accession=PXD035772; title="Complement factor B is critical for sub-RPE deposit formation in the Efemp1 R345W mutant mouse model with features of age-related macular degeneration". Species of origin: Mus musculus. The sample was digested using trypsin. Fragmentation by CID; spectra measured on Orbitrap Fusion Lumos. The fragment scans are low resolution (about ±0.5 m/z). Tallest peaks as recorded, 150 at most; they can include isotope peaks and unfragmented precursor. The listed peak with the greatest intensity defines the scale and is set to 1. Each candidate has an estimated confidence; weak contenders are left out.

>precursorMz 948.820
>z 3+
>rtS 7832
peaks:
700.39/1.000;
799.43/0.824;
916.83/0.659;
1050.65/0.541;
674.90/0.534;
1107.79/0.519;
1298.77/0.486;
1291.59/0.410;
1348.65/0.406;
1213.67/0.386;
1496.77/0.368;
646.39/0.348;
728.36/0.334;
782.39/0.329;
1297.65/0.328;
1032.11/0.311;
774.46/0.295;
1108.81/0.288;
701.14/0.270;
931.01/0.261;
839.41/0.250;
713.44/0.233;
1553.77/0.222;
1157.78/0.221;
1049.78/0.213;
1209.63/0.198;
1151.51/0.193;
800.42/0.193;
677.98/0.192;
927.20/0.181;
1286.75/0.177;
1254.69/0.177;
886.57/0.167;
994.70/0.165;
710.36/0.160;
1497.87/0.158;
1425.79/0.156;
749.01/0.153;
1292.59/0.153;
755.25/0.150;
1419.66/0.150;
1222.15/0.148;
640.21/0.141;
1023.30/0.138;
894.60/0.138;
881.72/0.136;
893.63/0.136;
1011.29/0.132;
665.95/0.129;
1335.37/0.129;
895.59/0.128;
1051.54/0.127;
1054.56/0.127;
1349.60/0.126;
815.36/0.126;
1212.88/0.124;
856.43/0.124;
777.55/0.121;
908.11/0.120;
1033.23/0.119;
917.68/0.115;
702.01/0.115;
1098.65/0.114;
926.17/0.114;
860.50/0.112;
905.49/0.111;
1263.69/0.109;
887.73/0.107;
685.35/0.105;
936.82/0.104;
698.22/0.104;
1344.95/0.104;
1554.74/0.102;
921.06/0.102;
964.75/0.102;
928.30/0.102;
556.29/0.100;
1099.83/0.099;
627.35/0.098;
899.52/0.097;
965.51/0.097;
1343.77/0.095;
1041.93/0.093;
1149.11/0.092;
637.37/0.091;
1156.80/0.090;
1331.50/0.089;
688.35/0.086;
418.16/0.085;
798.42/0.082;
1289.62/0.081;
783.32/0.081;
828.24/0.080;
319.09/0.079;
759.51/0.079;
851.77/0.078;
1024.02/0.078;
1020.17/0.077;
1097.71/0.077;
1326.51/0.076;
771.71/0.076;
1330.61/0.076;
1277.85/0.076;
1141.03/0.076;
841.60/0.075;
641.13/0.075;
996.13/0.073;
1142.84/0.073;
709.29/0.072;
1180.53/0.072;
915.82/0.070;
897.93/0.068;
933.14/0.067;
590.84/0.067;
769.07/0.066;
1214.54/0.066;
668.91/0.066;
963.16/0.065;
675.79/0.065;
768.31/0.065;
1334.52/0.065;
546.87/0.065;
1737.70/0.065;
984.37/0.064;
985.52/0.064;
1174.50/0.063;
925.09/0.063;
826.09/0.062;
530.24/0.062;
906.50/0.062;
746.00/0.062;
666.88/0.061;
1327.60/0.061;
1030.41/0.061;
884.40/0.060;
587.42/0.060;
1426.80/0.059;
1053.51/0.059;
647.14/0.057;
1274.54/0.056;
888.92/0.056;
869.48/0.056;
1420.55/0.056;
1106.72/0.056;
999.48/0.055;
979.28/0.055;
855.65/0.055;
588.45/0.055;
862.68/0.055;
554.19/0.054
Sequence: [+229.1629]-GENGIVGPTGSVGAAGPSGPNGPP[+15.9949]GPVGSR
Conf.: likely, 70%
Fragment assignments: 319.09 y_3, 418.16 y_4, 530.24 b_3, 587.42 b_4, 646.39 y_14++, 674.90 y_15++, 685.35 y_7, 700.39 b_5, 710.36 y_16++, 746.00 y_17++, 749.01 b_15++, 774.46 y_18++, 777.55 b_16++, 782.39 y_8, 783.32 y_8 iso1, 799.43 b_6, 800.42 b_6 iso1, 826.09 b_17++, 839.41 y_9, 856.43 b_7, 860.50 b_18-H2O++, 869.48 b_18++, 897.93 b_19++, 1032.11 b_22++, 1050.65 y_11, 1051.54 y_11 iso1, 1054.56 b_9, 1156.80 b_25-H2O++, 1180.53 b_11-H2O, 1254.69 b_27-H2O++, 1263.69 b_27++, 1274.54 y_14-NH3, 1291.59 y_14, 1292.59 y_14 iso1, 1297.65 b_12, 1330.61 y_15-H2O, 1348.65 y_15, 1349.60 y_15 iso1, 1419.66 y_16, 1420.55 y_16 iso1, 1425.79 b_14, 1426.80 b_14 iso1, 1496.77 b_15, 1497.87 b_15 iso1, 1553.77 b_16, 1554.74 b_16 iso1